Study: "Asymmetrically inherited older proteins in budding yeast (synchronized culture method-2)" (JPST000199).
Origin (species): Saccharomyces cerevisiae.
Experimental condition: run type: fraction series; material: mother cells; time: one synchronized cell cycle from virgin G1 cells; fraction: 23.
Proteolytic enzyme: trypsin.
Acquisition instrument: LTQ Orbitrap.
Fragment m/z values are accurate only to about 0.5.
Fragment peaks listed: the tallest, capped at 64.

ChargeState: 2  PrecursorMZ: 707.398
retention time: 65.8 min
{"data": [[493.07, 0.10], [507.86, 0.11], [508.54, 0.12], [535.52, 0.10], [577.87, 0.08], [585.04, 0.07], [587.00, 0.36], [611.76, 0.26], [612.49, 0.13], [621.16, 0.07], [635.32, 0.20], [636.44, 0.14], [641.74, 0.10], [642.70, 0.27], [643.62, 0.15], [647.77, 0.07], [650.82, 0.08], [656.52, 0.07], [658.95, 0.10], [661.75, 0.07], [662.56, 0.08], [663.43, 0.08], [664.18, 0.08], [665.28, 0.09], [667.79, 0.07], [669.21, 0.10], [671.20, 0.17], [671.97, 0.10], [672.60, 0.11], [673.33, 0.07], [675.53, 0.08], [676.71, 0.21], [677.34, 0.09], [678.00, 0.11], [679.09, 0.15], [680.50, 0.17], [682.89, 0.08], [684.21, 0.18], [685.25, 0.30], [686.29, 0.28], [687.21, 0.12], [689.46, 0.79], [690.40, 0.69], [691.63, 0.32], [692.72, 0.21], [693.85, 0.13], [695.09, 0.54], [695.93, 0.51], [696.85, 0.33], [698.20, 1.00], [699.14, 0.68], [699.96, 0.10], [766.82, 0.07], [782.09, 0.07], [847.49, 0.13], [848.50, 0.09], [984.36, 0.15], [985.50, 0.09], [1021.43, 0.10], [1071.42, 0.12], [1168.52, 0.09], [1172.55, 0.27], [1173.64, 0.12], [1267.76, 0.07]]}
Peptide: IQTSHAQIAAFVK
Probability: 0.99
Formula: C64H104N18O18; Calculated monoisotopic mass: 1412.7776 Da; Intensity explained: 22%; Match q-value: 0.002; Stretches of unproven order: A6-I8
Peak annotations: 493.07 is y9(2+), 535.52 is y5, 585.04 is b11(2+), 587.00 is y11(2+), 621.16 is b6-NH3, 650.82 is y12(2+), 698.20 is prec-H2O(2+), 847.49 is y8, 1021.43 is b10, 1071.42 is y10, 1168.52 is b11, 1172.55 is y11, 1173.64 is y11 13C, 1267.76 is b12